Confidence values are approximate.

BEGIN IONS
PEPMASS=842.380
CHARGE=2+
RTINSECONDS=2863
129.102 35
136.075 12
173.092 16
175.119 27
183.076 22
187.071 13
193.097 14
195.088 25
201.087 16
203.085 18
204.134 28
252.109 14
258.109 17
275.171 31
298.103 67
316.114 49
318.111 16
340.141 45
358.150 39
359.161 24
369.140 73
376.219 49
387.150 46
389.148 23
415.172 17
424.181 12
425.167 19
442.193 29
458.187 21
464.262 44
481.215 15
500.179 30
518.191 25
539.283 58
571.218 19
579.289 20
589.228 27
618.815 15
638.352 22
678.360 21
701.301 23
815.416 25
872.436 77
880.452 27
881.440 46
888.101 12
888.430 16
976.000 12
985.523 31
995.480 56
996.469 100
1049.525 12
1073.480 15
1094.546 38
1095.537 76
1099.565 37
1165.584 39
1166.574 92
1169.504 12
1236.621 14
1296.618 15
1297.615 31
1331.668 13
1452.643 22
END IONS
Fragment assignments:
y2	204.134
y3	275.171
y4	376.219
y5	539.283
y6	638.352
y9	881.440
y10	996.469
y11	1095.537
y12	1166.574
y13	1297.615
b2	201.087
b3	316.114
b4	387.150
b5	518.191
b6	589.228
y1-H2O	129.102
b2-H2O	183.076
b3-H2O	298.103
b4-H2O	369.140
b5-H2O	500.179
b6-H2O	571.218
a2	173.092
int(AD)	187.071
int(AM)	203.085
int(ADA)	258.109
int(DAM)	318.111
int(ADAM)	389.148
Imm-Y	136.075
Call: EADAMAVDGGQ(+0.98)VYTAGK
Confidence in the match: high, 95%
Could also be: none found
Bond coverage: 12 of 16 | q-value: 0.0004 | Order not fixed by the main ion series: E1-A2, G9-Q11, G16-K17

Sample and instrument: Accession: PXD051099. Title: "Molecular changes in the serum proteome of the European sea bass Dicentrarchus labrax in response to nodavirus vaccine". The sample was sourced from Dicentrarchus labrax. Sample conditions: material: blood serum. Protein digestion was performed with trypsin. Tandem mass spectra were obtained on Orbitrap Exploris 480.